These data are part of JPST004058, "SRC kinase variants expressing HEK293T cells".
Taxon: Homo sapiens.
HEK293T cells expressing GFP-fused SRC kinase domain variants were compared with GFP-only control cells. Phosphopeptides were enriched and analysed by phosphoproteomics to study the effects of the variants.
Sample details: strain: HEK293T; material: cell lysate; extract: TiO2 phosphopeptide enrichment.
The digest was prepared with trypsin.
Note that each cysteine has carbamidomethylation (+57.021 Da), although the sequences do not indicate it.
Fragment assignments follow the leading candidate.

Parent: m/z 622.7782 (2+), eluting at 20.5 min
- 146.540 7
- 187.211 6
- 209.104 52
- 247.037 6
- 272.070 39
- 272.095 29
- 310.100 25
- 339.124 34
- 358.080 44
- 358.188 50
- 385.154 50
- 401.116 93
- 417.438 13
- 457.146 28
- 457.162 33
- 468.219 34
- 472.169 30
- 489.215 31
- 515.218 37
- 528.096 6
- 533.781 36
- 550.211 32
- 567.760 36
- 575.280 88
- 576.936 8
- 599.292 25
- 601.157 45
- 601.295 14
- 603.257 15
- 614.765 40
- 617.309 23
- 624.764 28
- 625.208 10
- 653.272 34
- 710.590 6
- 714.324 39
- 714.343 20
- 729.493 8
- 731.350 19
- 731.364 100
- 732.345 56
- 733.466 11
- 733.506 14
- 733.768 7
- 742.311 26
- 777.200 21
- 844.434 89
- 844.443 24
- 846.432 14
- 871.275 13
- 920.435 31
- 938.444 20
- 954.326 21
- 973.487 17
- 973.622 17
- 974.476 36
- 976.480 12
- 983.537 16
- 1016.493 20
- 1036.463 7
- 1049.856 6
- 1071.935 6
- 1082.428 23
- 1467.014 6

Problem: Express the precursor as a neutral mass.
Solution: Multiplying (m/z − 1.00728) by 2 gives a neutral mass of 1243.542 Da.

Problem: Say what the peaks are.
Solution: 617.31 y4; 731.35 y5; 844.43 y6; 973.49 y7; 272.07 b2; 401.12 b3; 871.28 b6; 714.32 y5-NH3

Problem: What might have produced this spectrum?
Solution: [-17.0265]-QCEINY[+79.9663]VKK
Confidence: 0.90